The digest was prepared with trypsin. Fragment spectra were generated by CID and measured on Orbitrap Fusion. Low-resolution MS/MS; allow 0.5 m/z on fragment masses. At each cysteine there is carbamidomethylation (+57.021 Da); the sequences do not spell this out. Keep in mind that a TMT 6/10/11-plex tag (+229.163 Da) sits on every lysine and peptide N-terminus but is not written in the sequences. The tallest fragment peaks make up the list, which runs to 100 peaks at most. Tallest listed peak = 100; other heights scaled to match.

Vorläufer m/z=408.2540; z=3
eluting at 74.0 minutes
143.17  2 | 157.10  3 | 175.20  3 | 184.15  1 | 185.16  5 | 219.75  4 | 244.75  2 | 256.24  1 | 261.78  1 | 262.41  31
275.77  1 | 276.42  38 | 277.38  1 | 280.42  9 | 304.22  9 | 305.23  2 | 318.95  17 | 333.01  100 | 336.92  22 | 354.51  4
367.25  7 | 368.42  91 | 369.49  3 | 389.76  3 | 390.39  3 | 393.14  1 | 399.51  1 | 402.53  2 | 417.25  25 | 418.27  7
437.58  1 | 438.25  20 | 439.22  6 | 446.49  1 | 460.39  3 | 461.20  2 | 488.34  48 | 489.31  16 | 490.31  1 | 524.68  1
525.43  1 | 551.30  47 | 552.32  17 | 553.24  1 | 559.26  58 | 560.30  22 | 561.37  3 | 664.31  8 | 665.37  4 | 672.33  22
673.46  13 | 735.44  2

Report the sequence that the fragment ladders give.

For precursor m/z 408.2540 and charge 3+: neutral mass 1221.740 Da.

y series, C-terminal residue first, counted from water plus a proton (19.018):
y1 175.20: +156.18 = R
y2 304.22: +129.02 = E
y3 417.25: +113.03 = L/I
y4 488.34: +71.09 = A
y5 559.26: +70.92 = A
y6 672.33: +113.07 = L/I
Subtract the last y ion from the whole peptide (MH+): 550.42 = an unread stretch

For the b series, read from the N-terminus and start from a proton (1.007):
b1 367.25: +366.24 = H with the terminal +229.16
b2 438.25: +71.00 = A
b3 551.30: +113.05 = L/I
b4 664.31: +113.01 = L/I
b5 735.44: +71.13 = A

We match the spectrum to HALLAALER, calculated mass 1221.740 Da. The mass differences alone cannot distinguish L from I.

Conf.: very high
Assignments:
| m/z | ion |
|---|---|
| 157.10 | y(1)-H2O |
| 175.20 | y(1) |
| 219.75 | b(2)^2+ |
| 244.75 | y(4)^2+ |
| 276.42 | b(3)^2+ |
| 280.42 | y(5)^2+ |
| 304.22 | y(2) |
| 333.01 | b(4)^2+ |
| 336.92 | y(6)^2+ |
| 367.25 | b(1) |
| 368.42 | b(5)^2+ |
| 417.25 | y(3) |
| 418.27 | y(3) iso1 |
| 438.25 | b(2) |
| 439.22 | b(2) iso1 |
| 460.39 | b(7)^2+ |
| 488.34 | y(4) |
| 489.31 | y(4) iso1 |
| 551.30 | b(3) |
| 552.32 | b(3) iso1 |
| 559.26 | y(5) |
| 560.30 | y(5) iso1 |
| 664.31 | b(4) |
| 665.37 | b(4) iso1 |
| 672.33 | y(6) |
| 673.46 | y(6) iso1 |
| 735.44 | b(5) |